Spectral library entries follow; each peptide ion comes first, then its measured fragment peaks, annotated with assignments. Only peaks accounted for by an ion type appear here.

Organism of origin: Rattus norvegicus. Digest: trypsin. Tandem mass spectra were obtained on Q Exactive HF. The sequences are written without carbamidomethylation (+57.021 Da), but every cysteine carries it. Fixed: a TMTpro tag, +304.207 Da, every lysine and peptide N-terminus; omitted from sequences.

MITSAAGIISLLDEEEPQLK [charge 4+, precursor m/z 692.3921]
> (173.128) 57 [internal IS-28]
> (183.113) 16 [internal IS-18]
> (198.124) 43 [internal PQ-28]
> (201.123) 80 [internal IS]
> (217.082) 30 [internal DE-28]
> (226.119) 163 [internal PQ]
> (229.118) 40 [internal LD]
> (241.082) 34 [internal EE-18]
> (245.077) 67 [internal DE]
> (259.093) 57 [internal EE]
> (296.197) 61 [internal IIS-18]
> (305.214) 34 [intact tag]
> (314.207) 30 [internal IIS]
> (339.203) 30 [internal PQL]
> (342.202) 18 [internal LLD]
> (356.109) 17 [internal DEE-18]
> (358.161) 30 [internal LDE]
> (374.119) 53 [internal DEE]
> (388.135) 18 [internal EEE]
> (429.234) 20 [internal SLLD]
> (436.255) 117 [b1]
> (451.320) 456 [y1]
> (487.204) 26 [internal LDEE]
> (503.162) 24 [internal DEEE]
> (549.339) 126 [b2]
> (564.404) 362 [y2]
> (632.376) 55 [b3-18]
> (650.387) 95 [b3]
> (674.453) 51 [y3-18]
> (675.436) 89 [y3-17]
> (719.408) 230 [b4-18]
> (737.419) 157 [b4]
> (772.488) 75 [y4-17]
> (780.462) 26 [a5]
> (789.515) 689 [y4]
> (790.445) 224 [b5-18]
> (808.456) 272 [b5]
> (879.493) 304 [b6]
> (900.548) 43 [y5-18]
> (918.503) 22 [b7-18]
> (918.564) 33 [y5]
> (936.514) 1000 [b7]
> (1021.604) 50 [a8]
> (1049.599) 241 [b8]
> (1162.683) 31 [b9]
> (1231.704) 50 [b10-18]
> (1249.716) 24 [b10]
> (1291.671) 19 [y8]
Conf.: 0.99